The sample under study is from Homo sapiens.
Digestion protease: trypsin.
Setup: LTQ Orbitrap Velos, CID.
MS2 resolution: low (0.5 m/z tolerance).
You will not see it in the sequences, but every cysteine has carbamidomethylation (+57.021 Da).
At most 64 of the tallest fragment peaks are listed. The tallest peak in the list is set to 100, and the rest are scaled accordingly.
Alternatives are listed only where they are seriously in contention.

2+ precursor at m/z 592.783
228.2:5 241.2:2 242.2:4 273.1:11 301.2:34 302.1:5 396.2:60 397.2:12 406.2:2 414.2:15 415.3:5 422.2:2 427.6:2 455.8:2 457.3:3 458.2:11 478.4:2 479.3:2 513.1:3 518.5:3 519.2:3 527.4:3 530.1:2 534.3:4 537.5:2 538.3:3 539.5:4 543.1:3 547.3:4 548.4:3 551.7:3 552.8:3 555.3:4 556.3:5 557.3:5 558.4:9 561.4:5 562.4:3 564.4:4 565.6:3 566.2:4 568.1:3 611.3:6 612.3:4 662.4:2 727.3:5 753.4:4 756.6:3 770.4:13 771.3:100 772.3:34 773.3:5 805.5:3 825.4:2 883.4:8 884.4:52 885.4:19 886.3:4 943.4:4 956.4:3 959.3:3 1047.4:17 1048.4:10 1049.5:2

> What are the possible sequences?
  HYIPTDSEGR[Label:13C(6)15N(4)] (0.99)

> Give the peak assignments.
y7+ 771.3 | b3-H2O+ 396.2 | y8+ 884.4 | b2+ 301.2 | y7+ 13C 772.3 | y8+ 13C 885.4 | y9+ 1047.4 | b3+ 414.2 | b3-H2O+ 13C 397.2 | y4+ 458.2 | a2+ 273.1 | y9+ 13C 1048.4 | b6+ 727.3 | b3+ 13C 415.3 | y7-H2O+ 753.4 | b8+ 943.4 | y2+ 242.2

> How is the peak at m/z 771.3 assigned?
m/z 771.3 is due to y7+, that is, the last 7 residues (PTDSEGR), charge 1+.

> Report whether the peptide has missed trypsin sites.
It has none.

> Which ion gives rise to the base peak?
The signal at m/z 771.3 is annotated y7+: the last 7 residues (PTDSEGR), charge 1+.

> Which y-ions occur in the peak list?
y2, y4, y7, y8 and y9.